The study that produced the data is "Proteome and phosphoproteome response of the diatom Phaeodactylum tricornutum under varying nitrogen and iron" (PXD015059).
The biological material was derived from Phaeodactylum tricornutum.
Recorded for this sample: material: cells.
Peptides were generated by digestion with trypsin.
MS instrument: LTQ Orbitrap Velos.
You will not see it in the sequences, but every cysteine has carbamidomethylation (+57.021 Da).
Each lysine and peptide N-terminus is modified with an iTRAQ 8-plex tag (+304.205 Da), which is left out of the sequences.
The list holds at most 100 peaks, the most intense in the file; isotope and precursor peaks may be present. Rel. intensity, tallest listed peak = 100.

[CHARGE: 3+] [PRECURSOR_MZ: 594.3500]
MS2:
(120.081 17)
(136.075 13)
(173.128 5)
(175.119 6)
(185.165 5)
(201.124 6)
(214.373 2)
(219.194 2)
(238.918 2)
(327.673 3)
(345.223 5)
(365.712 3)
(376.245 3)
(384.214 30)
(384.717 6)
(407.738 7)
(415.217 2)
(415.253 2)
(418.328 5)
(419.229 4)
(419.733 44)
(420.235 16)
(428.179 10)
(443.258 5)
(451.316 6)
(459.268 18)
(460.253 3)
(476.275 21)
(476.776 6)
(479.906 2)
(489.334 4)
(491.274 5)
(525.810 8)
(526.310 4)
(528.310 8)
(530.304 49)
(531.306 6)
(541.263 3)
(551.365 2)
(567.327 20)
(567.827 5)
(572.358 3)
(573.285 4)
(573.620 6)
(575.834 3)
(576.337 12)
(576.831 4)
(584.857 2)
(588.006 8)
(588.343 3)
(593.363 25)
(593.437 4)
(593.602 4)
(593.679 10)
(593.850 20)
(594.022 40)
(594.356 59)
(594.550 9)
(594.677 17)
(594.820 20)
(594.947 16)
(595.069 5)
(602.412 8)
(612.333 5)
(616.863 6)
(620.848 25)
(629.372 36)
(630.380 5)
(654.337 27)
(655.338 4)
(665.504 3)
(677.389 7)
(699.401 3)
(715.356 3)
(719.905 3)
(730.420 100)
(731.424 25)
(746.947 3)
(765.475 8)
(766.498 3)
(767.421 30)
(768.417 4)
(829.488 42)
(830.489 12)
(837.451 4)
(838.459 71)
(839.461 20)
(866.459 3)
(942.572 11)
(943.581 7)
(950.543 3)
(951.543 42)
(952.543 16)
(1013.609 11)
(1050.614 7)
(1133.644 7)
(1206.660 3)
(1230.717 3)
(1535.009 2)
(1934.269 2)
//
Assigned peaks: y(1) +R = 175.12, y(6) = 767.42, y(6)^2+ = 384.21, y(7) +A = 838.46, y(7)^2+ = 419.73, y(8) +L = 951.54, y(8)^2+ = 476.28, y(9) +V = 1050.61, y(9)^2+ = 525.81, b(2) +AL = 489.33, y(6)^2+ M+1 = 384.72, y(7)^2+ M+1 = 420.24, y(8)^2+ M+1 = 476.78, y(9)^2+ M+1 = 526.31, y(7) M+1 = 839.46, y(8) M+1 = 952.54
Best match: ALLEVLAHELNVR (0.99)
Theoretical neutral mass: 1780.0514 Da
Error: -13.0 ppm
Matched intensity: 27%
From protein: aspartyl aminopeptidase (PHATRDRAFT_20708, B7G0S9)
Residues: 251-263
Organism: Phaeodactylum tricornutum
Neutral mass: 1780.028 Da
Peptide ends: one end was not made by the enzyme